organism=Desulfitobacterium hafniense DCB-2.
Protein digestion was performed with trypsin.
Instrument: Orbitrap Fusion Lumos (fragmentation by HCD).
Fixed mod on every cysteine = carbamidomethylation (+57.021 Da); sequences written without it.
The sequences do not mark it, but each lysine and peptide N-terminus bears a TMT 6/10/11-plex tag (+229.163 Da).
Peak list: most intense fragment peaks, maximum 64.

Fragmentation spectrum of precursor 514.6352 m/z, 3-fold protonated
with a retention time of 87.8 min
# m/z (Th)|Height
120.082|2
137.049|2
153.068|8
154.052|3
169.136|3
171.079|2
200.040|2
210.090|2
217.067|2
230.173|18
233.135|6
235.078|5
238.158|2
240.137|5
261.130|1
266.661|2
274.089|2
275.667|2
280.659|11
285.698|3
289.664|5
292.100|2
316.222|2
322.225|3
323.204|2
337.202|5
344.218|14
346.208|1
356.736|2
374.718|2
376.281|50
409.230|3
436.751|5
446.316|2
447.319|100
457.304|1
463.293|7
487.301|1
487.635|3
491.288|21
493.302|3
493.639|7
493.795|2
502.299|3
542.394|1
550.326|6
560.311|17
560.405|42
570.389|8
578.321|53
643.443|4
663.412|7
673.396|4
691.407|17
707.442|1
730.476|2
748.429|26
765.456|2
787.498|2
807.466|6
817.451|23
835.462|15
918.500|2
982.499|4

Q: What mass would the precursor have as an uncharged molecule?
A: 1540.884 Da. Working: subtract the proton mass 1.00728 from the m/z, then multiply by 3.

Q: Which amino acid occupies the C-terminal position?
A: Lysine, written K.

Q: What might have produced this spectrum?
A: NFSLGSM[Oxidation]LAK
Match probability: 99%

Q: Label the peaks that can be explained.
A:
y(1): 376.281
y(2): 447.319
y(3): 560.405
y(4): 707.442
b(1): 344.218
b(2): 491.288
b(3): 578.321
b(4): 691.407
b(5): 748.429
b(6): 835.462
b(7): 982.499
y(3)-H2O: 542.394
y(4)-CH4SO: 643.443
y(5)-CH4SO: 730.476
y(6)-CH4SO: 787.498
b(3)-H2O: 560.311
b(4)-H2O: 673.396
b(6)-H2O: 817.451
b(7)-CH4SO: 918.500
a(1): 316.222
a(2): 463.293
a(3): 550.326
a(4): 663.412
a(6): 807.466
prec-CH4SO+++: 493.302
int. SM[Oxidation]-H2O: 217.067
int. M[Oxidation]L-CO: 233.135
int. SM[Oxidation]: 235.078
int. M[Oxidation]L: 261.130
int. GSM[Oxidation]-H2O: 274.089
int. GSM[Oxidation]: 292.100
F immonium: 120.082
intact tag: 230.173

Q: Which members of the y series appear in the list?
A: y1, y2, y3 and y4.

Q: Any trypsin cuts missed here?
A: Missed sites: 0.

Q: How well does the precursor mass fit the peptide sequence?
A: The m/z calculates to 514.6302, so the error is +9.6 ppm.